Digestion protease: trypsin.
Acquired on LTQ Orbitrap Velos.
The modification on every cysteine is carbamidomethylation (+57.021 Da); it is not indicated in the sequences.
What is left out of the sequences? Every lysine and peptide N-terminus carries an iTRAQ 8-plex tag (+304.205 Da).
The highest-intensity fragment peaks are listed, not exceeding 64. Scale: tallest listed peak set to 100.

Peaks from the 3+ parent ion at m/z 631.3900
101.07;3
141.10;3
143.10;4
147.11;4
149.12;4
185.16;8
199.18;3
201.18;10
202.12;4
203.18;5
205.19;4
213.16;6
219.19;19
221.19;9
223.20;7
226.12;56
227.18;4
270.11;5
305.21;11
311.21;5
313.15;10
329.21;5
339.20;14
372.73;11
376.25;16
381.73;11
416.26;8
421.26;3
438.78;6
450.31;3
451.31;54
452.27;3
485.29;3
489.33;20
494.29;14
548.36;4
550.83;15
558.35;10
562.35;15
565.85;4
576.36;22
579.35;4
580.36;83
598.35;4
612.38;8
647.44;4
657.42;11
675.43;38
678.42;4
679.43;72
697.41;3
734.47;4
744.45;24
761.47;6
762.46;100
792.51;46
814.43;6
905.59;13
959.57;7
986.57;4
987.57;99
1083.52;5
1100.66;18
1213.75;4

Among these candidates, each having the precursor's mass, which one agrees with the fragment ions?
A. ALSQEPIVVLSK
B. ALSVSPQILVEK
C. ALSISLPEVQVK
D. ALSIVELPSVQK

B, that is, ALSVSPQILVEK.

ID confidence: confident
Explained peaks: 451.31: y1, 580.36: y2, 679.43: y3, 792.51: y4, 905.59: y5, 565.85: y7^2+, 376.25: b1, 489.33: b2, 576.36: b3, 675.43: b4, 762.46: b5, 987.57: b7, 1100.66: b8, 1213.75: b9, 562.35: y2-H2O, 558.35: b3-H2O, 657.42: b4-H2O, 744.45: b5-H2O, 548.36: a3, 647.44: a4, 734.47: a5, 959.57: a7, 185.16: internal-LV-CO, 199.18: internal-IL-CO, 213.16: internal-LV, 226.12: internal-PQ, 227.18: internal-IL, 313.15: internal-SPQ, 339.20: internal-PQI, 101.07: imm. Q, 305.21: cleaved tag